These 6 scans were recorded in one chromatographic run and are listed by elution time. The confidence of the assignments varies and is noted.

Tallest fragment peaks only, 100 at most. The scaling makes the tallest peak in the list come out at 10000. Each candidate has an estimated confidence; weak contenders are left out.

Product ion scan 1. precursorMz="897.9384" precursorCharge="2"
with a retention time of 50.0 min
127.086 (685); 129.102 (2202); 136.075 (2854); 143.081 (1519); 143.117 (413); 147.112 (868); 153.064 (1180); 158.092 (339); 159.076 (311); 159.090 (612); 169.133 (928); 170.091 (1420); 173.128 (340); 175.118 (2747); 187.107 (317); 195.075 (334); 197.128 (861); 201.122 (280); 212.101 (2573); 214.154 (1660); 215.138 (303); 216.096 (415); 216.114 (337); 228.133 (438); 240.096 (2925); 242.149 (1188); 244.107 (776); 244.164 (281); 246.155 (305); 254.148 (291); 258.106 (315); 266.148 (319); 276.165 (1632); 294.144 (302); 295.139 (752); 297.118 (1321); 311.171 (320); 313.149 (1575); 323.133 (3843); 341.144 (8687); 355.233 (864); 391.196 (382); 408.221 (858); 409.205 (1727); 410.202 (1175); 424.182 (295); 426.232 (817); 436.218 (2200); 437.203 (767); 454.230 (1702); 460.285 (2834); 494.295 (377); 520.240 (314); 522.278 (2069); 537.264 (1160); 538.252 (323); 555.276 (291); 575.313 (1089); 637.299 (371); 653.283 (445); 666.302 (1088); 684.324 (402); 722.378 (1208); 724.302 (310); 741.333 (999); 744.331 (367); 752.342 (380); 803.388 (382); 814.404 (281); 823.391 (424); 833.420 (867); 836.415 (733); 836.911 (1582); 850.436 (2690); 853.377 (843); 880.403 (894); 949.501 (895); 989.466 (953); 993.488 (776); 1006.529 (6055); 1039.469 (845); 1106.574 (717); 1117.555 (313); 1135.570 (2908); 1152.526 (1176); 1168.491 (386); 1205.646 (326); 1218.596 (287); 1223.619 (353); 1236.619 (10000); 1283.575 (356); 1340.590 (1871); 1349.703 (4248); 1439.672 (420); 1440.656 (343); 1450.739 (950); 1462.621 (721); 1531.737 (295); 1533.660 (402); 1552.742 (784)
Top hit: QILVGMYGEQVANDTR at M+1 (75%) or Q[Deamidated]ILVGMYGEQVANDTR (15%)
The extra dalton could be deamidation or an isotope peak.
Annotation (top candidate):
136.075 → Imm-Y
158.092 → y1-NH3+
175.118 → y1+
214.154 → a2+
242.149 → b2+
276.165 → y2+
355.233 → b3+
391.196 → y3+
494.295 → b5-NH3+
803.388 → y7+
833.420 → y15++
989.466 → y9+
1152.526 → y10+
1218.596 → b11+
1283.575 → y11+
1340.590 → y12+
1439.672 → y13+
1552.742 → y14+

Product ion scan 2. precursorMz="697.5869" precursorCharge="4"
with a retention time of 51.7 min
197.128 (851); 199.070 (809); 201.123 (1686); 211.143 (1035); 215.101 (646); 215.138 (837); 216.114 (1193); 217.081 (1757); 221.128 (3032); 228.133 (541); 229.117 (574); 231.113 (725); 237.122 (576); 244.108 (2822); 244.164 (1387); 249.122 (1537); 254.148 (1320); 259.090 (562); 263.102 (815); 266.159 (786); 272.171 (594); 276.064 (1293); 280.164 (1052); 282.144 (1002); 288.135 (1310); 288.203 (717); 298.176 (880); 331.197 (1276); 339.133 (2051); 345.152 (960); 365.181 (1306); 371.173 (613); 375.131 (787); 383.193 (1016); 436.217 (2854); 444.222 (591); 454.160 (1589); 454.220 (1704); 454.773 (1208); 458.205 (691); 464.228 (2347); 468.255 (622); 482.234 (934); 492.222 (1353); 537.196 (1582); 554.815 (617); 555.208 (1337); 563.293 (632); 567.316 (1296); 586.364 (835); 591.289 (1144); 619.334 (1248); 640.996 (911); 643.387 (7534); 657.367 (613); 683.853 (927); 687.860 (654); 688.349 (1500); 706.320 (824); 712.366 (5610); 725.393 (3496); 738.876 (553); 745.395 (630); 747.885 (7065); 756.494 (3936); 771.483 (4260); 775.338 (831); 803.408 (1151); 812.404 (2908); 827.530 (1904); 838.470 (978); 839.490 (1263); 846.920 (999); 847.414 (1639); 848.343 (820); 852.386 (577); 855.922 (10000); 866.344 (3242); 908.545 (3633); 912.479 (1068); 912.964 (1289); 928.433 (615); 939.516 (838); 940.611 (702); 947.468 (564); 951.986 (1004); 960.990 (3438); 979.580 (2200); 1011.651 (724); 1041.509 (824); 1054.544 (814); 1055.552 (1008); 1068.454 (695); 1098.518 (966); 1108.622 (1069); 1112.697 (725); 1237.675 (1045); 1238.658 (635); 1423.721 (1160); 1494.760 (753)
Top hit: FTGWVDC[Carbamidomethyl]PLSEAGEEEAHKGGQLLR at M+1 (99%)
Annotation:
199.070 → SE-H2O internal
201.123 → LS internal
211.143 → PL internal
215.101 → VD internal
216.114 → GW-CO internal
217.081 → SE internal
221.128 → a2+
231.113 → b2-H2O+
244.108 → GW internal
249.122 → b2+
259.090 → EE internal
266.159 → HK internal
276.064 → DC[Carbamidomethyl] internal
280.164 → PLS-H2O internal
288.135 → b3-H2O+
288.203 → y2+
298.176 → PLS internal
345.152 → TGW internal
371.173 → C[Carbamidomethyl]PL internal
375.131 → VDC[Carbamidomethyl] internal
444.222 → TGWV internal
454.773 → y8++
458.205 → GWVD internal
464.228 → a4+
492.222 → b4+
554.815 → y10++
563.293 → a5+
586.364 → y5+
591.289 → b5+
619.334 → y11++
640.996 → y18+++
643.387 → y6+
683.853 → y12++
706.320 → b6+
712.366 → y13++
738.876 → y14-H2O++
747.885 → y14++
771.483 → y7+
803.408 → y15-H2O++
812.404 → y15++
846.920 → y16-H2O++
847.414 → y16-NH3++
848.343 → b7-H2O+
855.922 → y16++
866.344 → b7+
908.545 → y8+
951.986 → y18-H2O++
960.990 → y18++
979.580 → y9+
1098.518 → y20++
1108.622 → y10+
1237.675 → y11+
1423.721 → y13+
1494.760 → y14+

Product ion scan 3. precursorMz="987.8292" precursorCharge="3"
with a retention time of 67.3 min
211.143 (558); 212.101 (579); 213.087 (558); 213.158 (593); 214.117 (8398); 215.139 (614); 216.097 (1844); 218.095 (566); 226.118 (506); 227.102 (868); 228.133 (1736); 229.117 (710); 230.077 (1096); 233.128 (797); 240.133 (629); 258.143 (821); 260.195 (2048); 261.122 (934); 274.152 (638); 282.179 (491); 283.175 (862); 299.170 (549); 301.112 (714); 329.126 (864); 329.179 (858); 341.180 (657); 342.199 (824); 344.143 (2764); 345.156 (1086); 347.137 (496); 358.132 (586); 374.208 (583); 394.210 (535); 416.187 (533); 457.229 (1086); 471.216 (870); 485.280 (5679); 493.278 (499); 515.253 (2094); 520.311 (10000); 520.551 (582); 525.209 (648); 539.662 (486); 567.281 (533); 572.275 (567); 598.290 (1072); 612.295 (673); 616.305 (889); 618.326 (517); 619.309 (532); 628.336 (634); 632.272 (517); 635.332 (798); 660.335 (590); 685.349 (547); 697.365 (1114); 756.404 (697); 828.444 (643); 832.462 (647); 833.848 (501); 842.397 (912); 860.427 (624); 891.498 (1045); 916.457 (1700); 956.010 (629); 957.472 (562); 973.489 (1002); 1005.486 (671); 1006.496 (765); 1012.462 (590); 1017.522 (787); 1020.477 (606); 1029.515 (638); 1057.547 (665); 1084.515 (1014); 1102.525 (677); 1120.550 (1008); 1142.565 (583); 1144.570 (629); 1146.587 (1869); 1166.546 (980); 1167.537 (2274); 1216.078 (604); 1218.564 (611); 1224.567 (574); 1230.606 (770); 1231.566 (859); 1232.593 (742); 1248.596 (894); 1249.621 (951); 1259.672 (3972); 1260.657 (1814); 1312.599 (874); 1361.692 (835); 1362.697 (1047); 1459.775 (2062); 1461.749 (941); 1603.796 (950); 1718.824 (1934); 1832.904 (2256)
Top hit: VNMTNLDDLLIDGNAIQNDQKDPYLK at M+1 (90%)
Annotation:
214.117 → b2+
260.195 → y2+
299.170 → NAI internal
329.126 → NMT-H2O internal
329.179 → TNL internal
341.180 → KDP internal
342.199 → DLL internal
344.143 → LDD internal
345.156 → b3+
347.137 → NMT internal
358.132 → QND internal
374.208 → PYL internal
457.229 → LDDL internal
471.216 → IQND internal
520.311 → y4+
616.305 → y10-NH3++
635.332 → y5+
891.498 → y7+
916.457 → y16++
1120.550 → y9+
1144.570 → y20++
1230.606 → y10-H2O+
1249.621 → y22-NH3++
1361.692 → y11+
1362.697 → y11+ isotope
1603.796 → y14+
1718.824 → y15+

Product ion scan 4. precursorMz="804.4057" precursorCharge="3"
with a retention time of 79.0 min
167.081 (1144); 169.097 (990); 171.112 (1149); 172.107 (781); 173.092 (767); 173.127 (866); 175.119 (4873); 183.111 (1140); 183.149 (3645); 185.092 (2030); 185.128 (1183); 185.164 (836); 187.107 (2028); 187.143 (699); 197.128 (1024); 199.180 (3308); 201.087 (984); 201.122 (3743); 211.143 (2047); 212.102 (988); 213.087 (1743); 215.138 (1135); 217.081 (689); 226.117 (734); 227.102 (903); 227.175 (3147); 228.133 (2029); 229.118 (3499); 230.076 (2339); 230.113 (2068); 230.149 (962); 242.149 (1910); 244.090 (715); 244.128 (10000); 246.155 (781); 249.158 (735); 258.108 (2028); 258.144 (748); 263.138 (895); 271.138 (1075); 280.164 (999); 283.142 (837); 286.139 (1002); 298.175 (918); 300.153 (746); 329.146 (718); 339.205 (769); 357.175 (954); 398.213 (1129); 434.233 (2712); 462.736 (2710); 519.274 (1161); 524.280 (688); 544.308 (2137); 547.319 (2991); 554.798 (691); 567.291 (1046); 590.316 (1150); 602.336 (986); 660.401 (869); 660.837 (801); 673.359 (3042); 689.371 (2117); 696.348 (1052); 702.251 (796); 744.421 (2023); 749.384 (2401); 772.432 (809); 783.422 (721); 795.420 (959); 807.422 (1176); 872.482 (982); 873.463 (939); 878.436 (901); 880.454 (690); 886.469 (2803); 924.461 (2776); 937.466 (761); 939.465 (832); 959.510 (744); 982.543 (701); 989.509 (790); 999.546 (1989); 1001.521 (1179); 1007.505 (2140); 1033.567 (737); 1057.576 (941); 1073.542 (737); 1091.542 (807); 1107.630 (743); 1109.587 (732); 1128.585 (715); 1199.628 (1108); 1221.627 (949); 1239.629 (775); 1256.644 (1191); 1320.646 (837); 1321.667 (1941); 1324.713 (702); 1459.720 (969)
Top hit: ILLANDWYTPSEAEM[Oxidation]LLSATR at M+1 (90%)
Annotation:
175.119 → y1+
199.180 → a2+
227.175 → b2+
434.233 → y4+
547.319 → y5+
660.401 → y6+
872.482 → y8-CH4SO+
989.509 → b8+
1007.505 → y9+
1073.542 → b9-NH3+
1256.644 → b11-H2O+
1320.646 → y12+

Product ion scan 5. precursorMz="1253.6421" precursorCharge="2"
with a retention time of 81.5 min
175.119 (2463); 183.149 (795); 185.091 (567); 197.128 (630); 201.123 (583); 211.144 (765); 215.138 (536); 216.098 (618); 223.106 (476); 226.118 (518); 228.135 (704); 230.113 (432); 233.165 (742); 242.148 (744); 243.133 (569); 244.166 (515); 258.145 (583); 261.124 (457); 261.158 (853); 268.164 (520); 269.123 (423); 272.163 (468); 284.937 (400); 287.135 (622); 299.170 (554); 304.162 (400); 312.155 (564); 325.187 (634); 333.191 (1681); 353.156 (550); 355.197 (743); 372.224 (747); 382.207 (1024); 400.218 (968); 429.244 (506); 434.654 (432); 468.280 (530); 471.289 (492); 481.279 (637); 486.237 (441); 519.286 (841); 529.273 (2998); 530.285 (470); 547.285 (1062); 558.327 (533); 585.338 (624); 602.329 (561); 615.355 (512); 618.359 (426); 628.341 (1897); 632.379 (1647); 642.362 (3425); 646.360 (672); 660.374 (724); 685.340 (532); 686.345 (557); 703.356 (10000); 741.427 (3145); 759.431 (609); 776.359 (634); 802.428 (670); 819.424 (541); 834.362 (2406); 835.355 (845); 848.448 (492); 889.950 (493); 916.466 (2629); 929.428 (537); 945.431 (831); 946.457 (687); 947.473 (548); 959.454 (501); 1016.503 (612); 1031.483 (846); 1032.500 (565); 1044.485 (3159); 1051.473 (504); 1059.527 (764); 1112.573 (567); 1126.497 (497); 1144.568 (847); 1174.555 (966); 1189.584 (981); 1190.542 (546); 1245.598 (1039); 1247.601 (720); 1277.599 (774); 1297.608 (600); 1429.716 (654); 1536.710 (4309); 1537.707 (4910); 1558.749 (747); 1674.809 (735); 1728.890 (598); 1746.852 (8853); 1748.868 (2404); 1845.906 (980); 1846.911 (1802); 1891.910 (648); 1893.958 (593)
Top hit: FLAGTGIVPLPYSSADNVPSWWK at M+1 (99%)
Annotation:
183.149 → PL-CO internal
185.091 → PS internal
197.128 → VP internal
211.144 → PL internal
216.098 → GTG internal
230.113 → AGT internal
233.165 → a2+
242.148 → LAG internal
261.124 → PY internal
261.158 → b2+
272.163 → TGI internal
287.135 → AGTG internal
333.191 → y2+
529.273 → b6-H2O+
547.285 → b6+
632.379 → a7+
642.362 → b7-H2O+
660.374 → b7+
685.340 → y5-H2O+
686.345 → y5-H2O+ isotope
703.356 → y5+
741.427 → b8-H2O+
759.431 → b8+
802.428 → y6+
916.466 → y7+
1031.483 → y8+
1189.584 → y10+
1536.710 → y13+
1537.707 → y13+ isotope
1746.852 → y15+
1845.906 → y16+
1846.911 → y16+ isotope

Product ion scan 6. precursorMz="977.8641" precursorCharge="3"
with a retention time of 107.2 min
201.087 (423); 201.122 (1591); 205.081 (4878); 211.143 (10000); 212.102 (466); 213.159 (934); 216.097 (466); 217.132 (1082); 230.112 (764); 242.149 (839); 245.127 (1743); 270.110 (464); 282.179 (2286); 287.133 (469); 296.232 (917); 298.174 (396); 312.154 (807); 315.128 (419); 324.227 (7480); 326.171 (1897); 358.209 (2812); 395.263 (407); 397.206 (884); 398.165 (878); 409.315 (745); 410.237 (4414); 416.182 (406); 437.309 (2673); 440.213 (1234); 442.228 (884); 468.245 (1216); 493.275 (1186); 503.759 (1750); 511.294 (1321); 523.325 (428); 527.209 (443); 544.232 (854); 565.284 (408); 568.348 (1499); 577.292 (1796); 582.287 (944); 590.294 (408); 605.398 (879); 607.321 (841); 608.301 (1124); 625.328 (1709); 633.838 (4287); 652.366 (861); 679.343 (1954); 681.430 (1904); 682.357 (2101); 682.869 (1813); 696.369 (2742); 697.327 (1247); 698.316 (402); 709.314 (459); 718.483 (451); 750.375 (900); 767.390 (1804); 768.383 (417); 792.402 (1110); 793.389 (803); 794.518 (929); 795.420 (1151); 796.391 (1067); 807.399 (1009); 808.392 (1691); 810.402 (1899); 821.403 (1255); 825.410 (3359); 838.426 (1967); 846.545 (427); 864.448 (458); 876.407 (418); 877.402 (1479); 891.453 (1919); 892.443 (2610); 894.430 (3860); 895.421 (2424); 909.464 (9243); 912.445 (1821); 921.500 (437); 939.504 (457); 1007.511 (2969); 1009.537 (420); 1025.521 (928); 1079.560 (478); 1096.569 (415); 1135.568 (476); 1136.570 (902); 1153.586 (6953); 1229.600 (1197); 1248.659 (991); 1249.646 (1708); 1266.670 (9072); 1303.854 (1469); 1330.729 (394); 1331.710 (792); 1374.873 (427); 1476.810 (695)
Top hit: LVDNPLDAAPFLPLLLPALQTNAESIAD (90%)
Annotation:
205.081 → y2+
213.159 → b2+
282.179 → LPA internal
287.133 → TNA internal
315.128 → NAE internal
324.227 → LPL internal
326.171 → PLD internal
358.209 → PFL internal
395.263 → LLPA internal
397.206 → PLDA internal
410.237 → PALQ internal
437.309 → LPLL internal
440.213 → DNPL internal
442.228 → b4+
468.245 → PLDAA internal
568.348 → PFLPL internal
605.398 → PLLLPA internal
625.328 → PALQTN internal
652.366 → b6+
681.430 → PFLPLL internal
767.390 → b7+
821.403 → b8-NH3+
838.426 → b8+
891.453 → b9-H2O+
892.443 → b9-NH3+
909.464 → b9+
1135.568 → b11-H2O+
1153.586 → b11+
1229.600 → y12+
1248.659 → b12-H2O+
1249.646 → b12-NH3+
1266.670 → b12+
1476.810 → b14+

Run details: The sample was sourced from Phaeodactylum tricornutum. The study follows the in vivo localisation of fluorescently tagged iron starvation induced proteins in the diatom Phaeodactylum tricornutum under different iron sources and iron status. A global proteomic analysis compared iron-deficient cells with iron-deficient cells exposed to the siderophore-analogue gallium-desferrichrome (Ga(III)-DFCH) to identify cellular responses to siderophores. The proteins had been digested by trypsin. For these measurements the instrument was Q Exactive Plus.